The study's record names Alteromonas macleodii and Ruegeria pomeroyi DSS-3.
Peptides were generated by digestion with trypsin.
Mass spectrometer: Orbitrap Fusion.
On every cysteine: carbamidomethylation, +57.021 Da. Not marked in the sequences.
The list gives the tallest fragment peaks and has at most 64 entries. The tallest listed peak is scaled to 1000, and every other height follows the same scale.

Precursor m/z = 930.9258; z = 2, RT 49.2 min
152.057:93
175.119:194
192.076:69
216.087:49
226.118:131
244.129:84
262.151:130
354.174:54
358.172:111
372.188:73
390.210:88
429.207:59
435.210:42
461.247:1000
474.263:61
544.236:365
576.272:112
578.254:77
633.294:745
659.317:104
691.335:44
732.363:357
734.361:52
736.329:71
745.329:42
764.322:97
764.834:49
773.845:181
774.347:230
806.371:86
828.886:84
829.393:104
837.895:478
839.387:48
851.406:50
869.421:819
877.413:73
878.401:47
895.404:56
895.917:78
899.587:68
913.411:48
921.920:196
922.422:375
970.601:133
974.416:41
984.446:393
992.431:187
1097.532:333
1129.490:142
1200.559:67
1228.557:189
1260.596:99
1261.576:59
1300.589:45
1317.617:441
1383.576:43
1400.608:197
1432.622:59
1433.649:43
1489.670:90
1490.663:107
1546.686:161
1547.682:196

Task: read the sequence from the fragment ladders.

The precursor at m/z 930.9258 with charge 2+ has a neutral mass of 1859.837 Da.

The y ions, taken from the C-terminus, build up from water plus a proton (19.018):
y1 175.119: +156.101 = R
y2 262.151: +87.032 = S
y3 390.210: +128.059 = Q
y4 461.247: +71.037 = A
y5 576.272: +115.025 = D
y6 633.294: +57.022 = G
y7 732.363: +99.069 = V
y8 869.421: +137.058 = H
y9 984.446: +115.025 = D
y10 1097.532: +113.086 = L/I
y11 1260.596: +163.064 = Y
y12 1317.617: +57.021 = G
y14 1489.670: +172.053 = a gap (could be D + G, in either order)
y15 1546.686: +57.016 = G
How far from the last y ion to MH+? 314.16 = a gap (could be K + W, in either order)

b series, read from the N-terminus, starting from a proton (1.007):
b? 372.188: +371.181 = residues not identified by this step
b? 429.207: +57.019 = G
b? 544.236: +115.029 = D
b? 764.322: +220.086 = a gap (could be G + Y, in either order)
b? 992.431: +228.109 = a gap (could be D + L/I, or E + V, or M + P, in either order)
b? 1129.490: +137.059 = H
b? 1228.557: +99.067 = V
b? 1400.608: +172.051 = a gap (could be D + G, in either order)

What the steps support is {314.16}GGDGYLDHVGDAQSR; they leave the rest open. L = Leu or Ile.

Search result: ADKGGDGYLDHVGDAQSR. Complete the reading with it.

The gap of 314.16 is ADK, calculated 314.159.
The whole peptide comes to 1859.840 Da, against 1859.837 measured.

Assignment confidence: very high
Fragment matches: [(175.119, "y1"), (262.151, "y2"), (390.210, "y3"), (461.247, "y4"), (576.272, "y5"), (633.294, "y6"), (732.363, "y7"), (869.421, "y8"), (984.446, "y9"), (1097.532, "y10"), (1260.596, "y11"), (1317.617, "y12"), (659.317, "y12 2+"), (1489.670, "y14"), (1546.686, "y15"), (773.845, "y15 2+"), (837.895, "y16 2+"), (895.404, "y17 2+"), (372.188, "b4"), (429.207, "b5"), (544.236, "b6"), (764.322, "b8"), (992.431, "b10"), (1129.490, "b11"), (1228.557, "b12"), (1400.608, "b14"), (736.329, "b15 2+"), (851.406, "y8-H2O"), (1300.589, "y12-NH3"), (828.886, "y16-H2O 2+"), (354.174, "b4-H2O"), (974.416, "b10-H2O"), (1383.576, "b14-NH3"), (1200.559, "a12"), (921.920, "prec-H2O 2+"), (922.422, "prec-NH3 2+"), (244.129, "int DK"), (358.172, "int DKGG"), (774.347, "y15 2+ isotope"), (829.393, "y16-H2O 2+ isotope"), (1490.663, "y14 isotope"), (1547.682, "y15 isotope")]